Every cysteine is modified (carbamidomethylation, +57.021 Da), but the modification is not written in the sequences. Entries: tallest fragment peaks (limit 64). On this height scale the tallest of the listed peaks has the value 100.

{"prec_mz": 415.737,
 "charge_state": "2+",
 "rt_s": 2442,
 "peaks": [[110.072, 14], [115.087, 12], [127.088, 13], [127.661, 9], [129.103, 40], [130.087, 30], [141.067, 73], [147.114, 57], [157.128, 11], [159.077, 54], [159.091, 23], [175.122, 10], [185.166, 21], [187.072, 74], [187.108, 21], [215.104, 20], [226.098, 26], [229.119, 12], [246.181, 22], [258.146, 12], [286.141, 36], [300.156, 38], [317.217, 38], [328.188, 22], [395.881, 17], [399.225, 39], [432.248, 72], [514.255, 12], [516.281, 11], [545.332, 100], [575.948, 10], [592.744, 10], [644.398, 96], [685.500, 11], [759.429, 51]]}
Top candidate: ADVLDAVK
Probability correct: 99%
Calculated mass: 829.4545 Da
Intensity explained: 76%
Bonds covered: 7 of 7
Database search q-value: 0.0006
Protein match: Collagen alpha-3(VI) chain isoform X2 (COL6A3, A0A6J0UD58)
Taxon: Pogona vitticeps
Order not fixed by the main ion series: none
Annotated peaks:
| m/z | ion |
|---|---|
| 545.332 | y5 |
| 644.398 | y6 |
| 187.072 | b2 |
| 432.248 | y4 |
| 147.114 | y1 |
| 159.077 | a2 |
| 759.429 | y7 |
| 129.103 | y1-18 |
| 399.225 | b4 |
| 300.156 | internal LDA |
| 317.217 | y3 |
| 286.141 | b3 |
| 130.087 | y1-17 |
| 328.188 | internal DVL |
| 246.181 | y2 |
| 187.108 | internal DV-28 |
| 215.104 | internal DV |
| 229.119 | internal LD |
| 258.146 | a3 |
| 514.255 | b5 |

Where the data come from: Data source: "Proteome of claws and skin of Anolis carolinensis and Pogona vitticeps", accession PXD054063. Species listed for the study: Anolis carolinensis and Pogona vitticeps. Sample details: material: back skin. Protease: trypsin. The peptide ions were fragmented by HCD; the mass spectrometer was Orbitrap Exploris 480.